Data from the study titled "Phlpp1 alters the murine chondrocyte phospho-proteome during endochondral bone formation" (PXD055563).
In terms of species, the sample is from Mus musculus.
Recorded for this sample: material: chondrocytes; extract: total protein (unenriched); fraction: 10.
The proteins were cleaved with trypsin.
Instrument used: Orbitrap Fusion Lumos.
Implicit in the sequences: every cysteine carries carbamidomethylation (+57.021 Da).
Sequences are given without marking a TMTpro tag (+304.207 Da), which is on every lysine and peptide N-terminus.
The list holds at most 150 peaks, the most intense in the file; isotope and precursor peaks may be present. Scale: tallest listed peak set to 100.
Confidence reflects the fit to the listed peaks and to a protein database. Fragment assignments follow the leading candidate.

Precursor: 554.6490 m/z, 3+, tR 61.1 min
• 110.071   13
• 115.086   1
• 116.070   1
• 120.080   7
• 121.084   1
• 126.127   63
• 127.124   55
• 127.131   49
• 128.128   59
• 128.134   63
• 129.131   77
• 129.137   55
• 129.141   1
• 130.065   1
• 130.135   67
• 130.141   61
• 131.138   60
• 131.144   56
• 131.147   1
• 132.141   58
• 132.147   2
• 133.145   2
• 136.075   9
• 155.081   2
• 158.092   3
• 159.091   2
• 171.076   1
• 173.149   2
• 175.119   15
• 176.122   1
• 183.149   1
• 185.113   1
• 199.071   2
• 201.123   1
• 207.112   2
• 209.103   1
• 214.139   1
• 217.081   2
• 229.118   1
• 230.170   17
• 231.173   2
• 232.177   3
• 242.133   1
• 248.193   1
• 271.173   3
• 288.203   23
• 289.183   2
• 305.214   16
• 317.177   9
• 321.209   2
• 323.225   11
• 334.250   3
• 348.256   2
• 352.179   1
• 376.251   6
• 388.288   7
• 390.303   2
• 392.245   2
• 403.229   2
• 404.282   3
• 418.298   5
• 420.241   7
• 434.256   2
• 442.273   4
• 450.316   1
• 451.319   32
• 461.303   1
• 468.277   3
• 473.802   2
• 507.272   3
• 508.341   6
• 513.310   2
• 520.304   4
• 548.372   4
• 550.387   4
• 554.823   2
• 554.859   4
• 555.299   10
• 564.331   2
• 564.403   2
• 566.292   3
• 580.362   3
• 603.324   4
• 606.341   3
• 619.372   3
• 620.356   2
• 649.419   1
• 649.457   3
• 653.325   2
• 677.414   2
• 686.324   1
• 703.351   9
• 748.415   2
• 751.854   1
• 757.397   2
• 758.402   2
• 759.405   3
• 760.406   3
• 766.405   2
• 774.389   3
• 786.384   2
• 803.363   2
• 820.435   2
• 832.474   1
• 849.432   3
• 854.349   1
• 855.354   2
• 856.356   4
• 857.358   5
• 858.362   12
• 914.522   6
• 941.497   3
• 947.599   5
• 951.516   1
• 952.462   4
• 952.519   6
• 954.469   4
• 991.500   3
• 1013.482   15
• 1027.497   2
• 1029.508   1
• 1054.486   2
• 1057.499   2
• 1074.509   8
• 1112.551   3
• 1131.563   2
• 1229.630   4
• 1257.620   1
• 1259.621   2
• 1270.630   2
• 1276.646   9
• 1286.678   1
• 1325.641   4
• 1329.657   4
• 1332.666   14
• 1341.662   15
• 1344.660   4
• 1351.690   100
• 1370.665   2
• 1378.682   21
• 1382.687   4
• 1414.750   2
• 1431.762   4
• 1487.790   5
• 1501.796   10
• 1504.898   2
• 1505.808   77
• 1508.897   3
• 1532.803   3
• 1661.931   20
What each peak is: 129.13 reporter, 130.14 reporter, 126.13 reporter, 128.13 reporter, 130.14 reporter, 131.14 reporter, 128.13 reporter, 132.14 reporter, 131.14 reporter, 129.14 reporter, 127.12 reporter, 127.13 reporter, 451.32 y1, 1661.93 precursor, 305.21 cleaved tag, 1013.48 b8, 914.52 y6, 376.25 b1, 520.30 b3, 550.39 y2, 649.46 y3, 1112.55 b9, 619.37 b4, 348.26 a1, 748.42 b5, 132.15 reporter, 133.15 reporter, 129.14 reporter, 131.15 reporter, 1286.68 y10
Proposed sequence: ASGVEGADVVK with a sodium ion in place of a proton (+21.982 Da); the site is not settled - weak
Measured neutral mass: 1660.925 Da